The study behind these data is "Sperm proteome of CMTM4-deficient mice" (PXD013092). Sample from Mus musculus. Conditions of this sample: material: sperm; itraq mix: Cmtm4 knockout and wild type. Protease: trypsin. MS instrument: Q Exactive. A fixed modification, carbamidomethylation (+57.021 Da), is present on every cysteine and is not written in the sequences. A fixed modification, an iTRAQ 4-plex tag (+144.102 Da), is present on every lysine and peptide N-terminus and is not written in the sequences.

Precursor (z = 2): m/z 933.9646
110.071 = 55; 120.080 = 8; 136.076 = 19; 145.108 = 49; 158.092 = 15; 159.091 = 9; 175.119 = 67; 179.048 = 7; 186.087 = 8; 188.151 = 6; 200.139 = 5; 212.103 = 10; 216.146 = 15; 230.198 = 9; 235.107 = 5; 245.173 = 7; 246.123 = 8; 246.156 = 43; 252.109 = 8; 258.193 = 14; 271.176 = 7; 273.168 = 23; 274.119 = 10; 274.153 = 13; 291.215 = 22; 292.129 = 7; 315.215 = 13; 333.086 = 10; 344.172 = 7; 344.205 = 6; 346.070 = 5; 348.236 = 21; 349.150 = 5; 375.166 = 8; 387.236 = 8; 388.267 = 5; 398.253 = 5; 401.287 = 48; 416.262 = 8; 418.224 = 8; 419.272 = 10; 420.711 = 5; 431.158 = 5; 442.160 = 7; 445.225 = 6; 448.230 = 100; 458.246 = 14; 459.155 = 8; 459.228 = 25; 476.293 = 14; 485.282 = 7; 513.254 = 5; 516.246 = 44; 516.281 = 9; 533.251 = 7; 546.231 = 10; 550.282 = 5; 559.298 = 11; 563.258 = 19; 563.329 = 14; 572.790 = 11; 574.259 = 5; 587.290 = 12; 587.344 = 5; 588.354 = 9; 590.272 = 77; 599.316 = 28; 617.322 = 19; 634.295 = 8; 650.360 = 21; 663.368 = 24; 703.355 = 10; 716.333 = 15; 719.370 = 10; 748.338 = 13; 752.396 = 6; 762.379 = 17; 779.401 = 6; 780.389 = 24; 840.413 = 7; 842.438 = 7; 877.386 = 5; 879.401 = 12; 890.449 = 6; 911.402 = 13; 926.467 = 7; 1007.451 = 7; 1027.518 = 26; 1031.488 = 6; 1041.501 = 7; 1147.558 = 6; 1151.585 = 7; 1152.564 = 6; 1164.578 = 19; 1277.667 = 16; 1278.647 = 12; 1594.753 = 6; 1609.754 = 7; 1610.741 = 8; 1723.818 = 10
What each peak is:
ion	m/z
y1	175.119
y3	401.287
y6	842.438
y8	1027.518
y9	1164.578
y10	1277.667
y13	1609.754
b1	258.193
b2	418.224
b4	590.272
b5	703.355
b6	840.413
b8²⁺	513.254
y1-NH3	158.092
y2-NH3	271.176
y9-NH3	1147.558
a1	230.198
internal-CGD	333.086
internal-GQY	349.150
internal-YYD	442.160
immonium H	110.071
immonium Y	136.076
cleaved tag	145.108
Rank 1: ICGDIHGQYYDLLR (prob. 99%)
Formula: C80[13C]3H127N22[15N]O24S; Intensity explained: 34%; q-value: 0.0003; Measured neutral mass: 1865.915 Da